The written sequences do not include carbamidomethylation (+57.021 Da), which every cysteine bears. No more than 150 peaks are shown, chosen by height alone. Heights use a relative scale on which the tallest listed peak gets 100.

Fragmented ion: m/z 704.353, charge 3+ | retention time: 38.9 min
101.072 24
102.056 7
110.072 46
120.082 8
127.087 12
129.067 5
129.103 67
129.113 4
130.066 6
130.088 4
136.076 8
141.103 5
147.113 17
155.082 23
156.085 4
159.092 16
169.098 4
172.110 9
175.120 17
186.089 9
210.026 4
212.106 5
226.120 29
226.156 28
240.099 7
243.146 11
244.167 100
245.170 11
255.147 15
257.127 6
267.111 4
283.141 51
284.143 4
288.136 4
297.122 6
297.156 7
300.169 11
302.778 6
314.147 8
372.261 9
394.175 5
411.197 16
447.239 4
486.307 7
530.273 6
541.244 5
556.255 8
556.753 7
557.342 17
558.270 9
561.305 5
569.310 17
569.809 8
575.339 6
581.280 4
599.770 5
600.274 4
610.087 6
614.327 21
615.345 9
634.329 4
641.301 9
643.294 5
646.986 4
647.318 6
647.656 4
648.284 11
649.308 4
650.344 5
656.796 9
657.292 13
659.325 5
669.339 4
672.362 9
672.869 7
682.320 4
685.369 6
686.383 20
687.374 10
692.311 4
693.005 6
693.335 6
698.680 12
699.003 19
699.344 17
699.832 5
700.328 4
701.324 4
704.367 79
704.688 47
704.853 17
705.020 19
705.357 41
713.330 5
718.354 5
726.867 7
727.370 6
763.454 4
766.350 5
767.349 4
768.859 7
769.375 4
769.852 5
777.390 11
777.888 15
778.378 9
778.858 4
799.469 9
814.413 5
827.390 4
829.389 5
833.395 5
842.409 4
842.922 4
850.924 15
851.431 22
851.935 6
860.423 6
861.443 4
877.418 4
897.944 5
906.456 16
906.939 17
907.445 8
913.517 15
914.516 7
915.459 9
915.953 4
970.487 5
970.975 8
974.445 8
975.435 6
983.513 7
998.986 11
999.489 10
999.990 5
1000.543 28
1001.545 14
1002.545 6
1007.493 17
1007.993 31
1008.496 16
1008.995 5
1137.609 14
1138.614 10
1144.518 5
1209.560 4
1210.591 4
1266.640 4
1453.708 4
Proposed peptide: PGQQFTWEHSNLEANKPK (confident, 99%)
Elemental formula: C94H139N27O29; Intensity explained: 61%; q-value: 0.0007; Precursor neutral mass: 2110.037 Da; Cleavage: one end was not made by the enzyme
Interpreted peaks: y1 147.113, y2 244.167, y3 372.261, y4 486.307, y5 557.342, y6 686.383, y7 799.469, y8 913.517, y9 1000.543, y10 1137.609, y10++ 569.310, y11 1266.640, y12++ 726.867, y13++ 777.390, y14++ 850.924, y17++ 1007.493, b2 155.082, b3 283.141, b4 411.197, b5 558.270, b6 659.325, b8 974.445, b9++ 556.255, b10++ 599.770, b11++ 656.796, b12++ 713.330, y1-H2O 129.103, y1-NH3 130.088, y2-H2O 226.156, y9-NH3 983.513, y12-NH3++ 718.354, y14-NH3++ 842.409, y15-NH3++ 906.456, y16-NH3++ 970.487, y17-NH3++ 998.986, b4-NH3 394.175, b5-NH3 541.244, b6-H2O 641.301, b7-H2O 827.390, b11-NH3++ 648.284, b13-H2O++ 768.859, a2 127.087, a3 255.147, a5 530.273, precursor-NH3+++ 698.680, GQ internal 186.089, NK internal 243.146, QQ internal 257.127, EH internal 267.111, TW internal 288.136, GQQ internal 314.147, immonium Q 101.072, immonium E 102.056, immonium H 110.072, immonium F 120.082, immonium W 159.092, b2 isotope 156.085, y2 isotope 245.170, b3 isotope 284.143, b9++ isotope 556.753, y10++ isotope 569.809, b10++ isotope 600.274, b11++ isotope 657.292, y12++ isotope 727.370, y13++ isotope 777.888, y14++ isotope 851.431, y14++ 2nd isotope 851.935, y8 isotope 914.516, y17-NH3++ isotope 999.489, y17-NH3++ 2nd isotope 999.990, y9 isotope 1001.545, y9 2nd isotope 1002.545, y17++ isotope 1007.993, y17++ 2nd isotope 1008.496, y17++ 3rd isotope 1008.995, y10 isotope 1138.614

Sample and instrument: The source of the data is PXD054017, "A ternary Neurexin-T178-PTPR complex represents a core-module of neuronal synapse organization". The study's record names Mus musculus and Rattus norvegicus. The digest was prepared with trypsin. The method of fragmentation was HCD.